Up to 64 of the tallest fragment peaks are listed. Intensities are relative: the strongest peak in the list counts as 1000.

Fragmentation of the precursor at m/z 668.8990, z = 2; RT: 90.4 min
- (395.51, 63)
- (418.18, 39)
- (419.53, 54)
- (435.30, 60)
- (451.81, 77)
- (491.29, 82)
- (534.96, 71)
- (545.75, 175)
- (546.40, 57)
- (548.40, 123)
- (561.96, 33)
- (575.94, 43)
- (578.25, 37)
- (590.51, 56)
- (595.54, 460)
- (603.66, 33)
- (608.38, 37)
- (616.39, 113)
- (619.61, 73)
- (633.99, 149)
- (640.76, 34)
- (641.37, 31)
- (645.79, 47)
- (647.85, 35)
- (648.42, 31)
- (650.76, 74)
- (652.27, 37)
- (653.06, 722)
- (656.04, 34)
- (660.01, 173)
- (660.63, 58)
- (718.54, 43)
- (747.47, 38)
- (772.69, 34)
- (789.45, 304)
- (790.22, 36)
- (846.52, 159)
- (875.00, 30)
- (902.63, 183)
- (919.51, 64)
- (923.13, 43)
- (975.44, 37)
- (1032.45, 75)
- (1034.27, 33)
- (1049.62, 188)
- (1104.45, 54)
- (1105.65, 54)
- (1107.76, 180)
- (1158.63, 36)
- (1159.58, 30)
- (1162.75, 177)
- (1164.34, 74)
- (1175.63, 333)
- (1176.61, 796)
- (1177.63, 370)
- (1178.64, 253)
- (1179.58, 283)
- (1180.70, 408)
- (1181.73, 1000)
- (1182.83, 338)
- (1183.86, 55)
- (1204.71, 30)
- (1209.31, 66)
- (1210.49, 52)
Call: (tmtpro)-GEVQALFLR
Certainty: near certain
Mods: a TMTpro tag on the N-terminus
Chemical formula: C55[13C]7H102N14[15N]2O16
Theoretical neutral mass: 1335.7835 Da
Bond coverage: 7 of 8
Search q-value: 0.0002
Taxon: Mus musculus
Precursor neutral mass: 1335.783 Da
Fragment matches: 435.30 -> y_3, 548.40 -> y_4, 747.47 -> y_6, 846.52 -> y_7, 491.29 -> b_2, 590.51 -> b_3, 718.54 -> b_4, 789.45 -> b_5, 902.63 -> b_6, 1049.62 -> b_7, 1162.75 -> b_8, 418.18 -> y_3-NH3, 660.01 -> parent-H2O²⁺

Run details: Derived from Mus musculus. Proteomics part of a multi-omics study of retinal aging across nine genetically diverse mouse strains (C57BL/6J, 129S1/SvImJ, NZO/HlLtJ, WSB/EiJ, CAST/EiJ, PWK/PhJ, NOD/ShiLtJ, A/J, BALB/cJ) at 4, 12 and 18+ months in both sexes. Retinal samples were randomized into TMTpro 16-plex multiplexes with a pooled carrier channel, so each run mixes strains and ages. The sample: material: retina; mixed conditions: nine mouse strains at 4, 12 and 18 months, both sexes, plus pooled carrier channel. Peptides were generated by digestion with trypsin. Mass spectrometer Orbitrap Eclipse, fragmentation CID. Fragment tolerance: 0.5 m/z.